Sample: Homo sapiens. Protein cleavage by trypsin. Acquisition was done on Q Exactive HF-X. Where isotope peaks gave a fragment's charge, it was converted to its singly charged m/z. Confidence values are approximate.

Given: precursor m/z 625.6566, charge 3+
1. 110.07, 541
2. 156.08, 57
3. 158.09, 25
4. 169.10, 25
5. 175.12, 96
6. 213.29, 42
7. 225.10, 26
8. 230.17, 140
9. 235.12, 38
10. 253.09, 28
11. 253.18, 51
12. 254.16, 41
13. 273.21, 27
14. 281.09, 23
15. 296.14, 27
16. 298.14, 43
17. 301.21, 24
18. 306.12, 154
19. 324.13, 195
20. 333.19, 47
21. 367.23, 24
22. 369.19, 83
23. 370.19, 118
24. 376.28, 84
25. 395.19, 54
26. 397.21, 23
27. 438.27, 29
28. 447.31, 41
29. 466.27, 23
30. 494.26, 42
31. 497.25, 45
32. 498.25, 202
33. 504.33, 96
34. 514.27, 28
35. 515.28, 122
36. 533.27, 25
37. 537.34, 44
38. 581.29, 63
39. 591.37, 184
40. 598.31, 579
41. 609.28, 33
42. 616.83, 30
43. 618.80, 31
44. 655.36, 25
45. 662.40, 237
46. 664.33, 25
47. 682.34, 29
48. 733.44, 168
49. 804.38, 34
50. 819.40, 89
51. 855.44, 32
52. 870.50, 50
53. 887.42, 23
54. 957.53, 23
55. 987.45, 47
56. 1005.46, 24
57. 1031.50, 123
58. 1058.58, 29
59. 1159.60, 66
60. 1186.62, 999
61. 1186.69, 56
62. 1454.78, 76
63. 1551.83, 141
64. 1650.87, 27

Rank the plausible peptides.
1) ADHPPAEVTSHAASGAK[TMT6plex] (confidence 99%)

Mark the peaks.
110.07: imm H
230.17: intact tag
296.14: a(3)
298.14: int(PAE)
306.12: b(3)-H2O
324.13: b(3)
376.28: y(1)
395.19: int(PPAE)
397.21: int(PAEV)
447.31: y(2)
494.26: int(PPAEV)
504.33: y(3)
591.37: y(4)
662.40: y(5)
733.44: y(6)
870.50: y(7)
957.53: y(8)
987.45: b(10)-H2O
1005.46: b(10)
1058.58: y(9)
1454.78: y(13)
1551.83: y(14)

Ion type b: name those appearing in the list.
b3 and b10.

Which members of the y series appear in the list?
y1, y2, y3, y4, y5, y6, y7, y8, y9, y13 and y14.